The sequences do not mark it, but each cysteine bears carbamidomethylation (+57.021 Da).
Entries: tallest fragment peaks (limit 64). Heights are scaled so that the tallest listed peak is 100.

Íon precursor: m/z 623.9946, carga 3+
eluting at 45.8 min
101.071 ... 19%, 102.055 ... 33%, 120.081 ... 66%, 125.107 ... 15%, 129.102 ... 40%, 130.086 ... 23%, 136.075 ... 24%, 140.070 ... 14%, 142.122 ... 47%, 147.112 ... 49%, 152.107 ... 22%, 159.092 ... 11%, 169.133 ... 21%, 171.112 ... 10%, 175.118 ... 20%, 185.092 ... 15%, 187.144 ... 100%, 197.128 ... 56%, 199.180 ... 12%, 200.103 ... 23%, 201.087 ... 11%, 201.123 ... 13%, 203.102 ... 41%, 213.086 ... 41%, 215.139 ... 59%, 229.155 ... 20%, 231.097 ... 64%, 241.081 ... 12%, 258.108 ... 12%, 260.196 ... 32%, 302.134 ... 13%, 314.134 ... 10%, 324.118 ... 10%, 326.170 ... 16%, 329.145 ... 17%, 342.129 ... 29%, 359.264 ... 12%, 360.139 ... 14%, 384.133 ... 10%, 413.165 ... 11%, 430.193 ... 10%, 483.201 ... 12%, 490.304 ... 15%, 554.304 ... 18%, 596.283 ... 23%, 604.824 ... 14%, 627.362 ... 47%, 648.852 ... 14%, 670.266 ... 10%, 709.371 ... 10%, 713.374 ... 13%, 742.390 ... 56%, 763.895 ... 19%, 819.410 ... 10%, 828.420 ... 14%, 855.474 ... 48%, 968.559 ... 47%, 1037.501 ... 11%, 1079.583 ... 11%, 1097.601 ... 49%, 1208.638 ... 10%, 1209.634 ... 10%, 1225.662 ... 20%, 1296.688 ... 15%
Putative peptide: no reliable match
Neutral mass: 1868.962 Da

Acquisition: Experimental condition: organism: Homo sapiens; material: ancient dental calculus; protein fraction: insoluble (GuHCl). The peptides result from digestion with trypsin.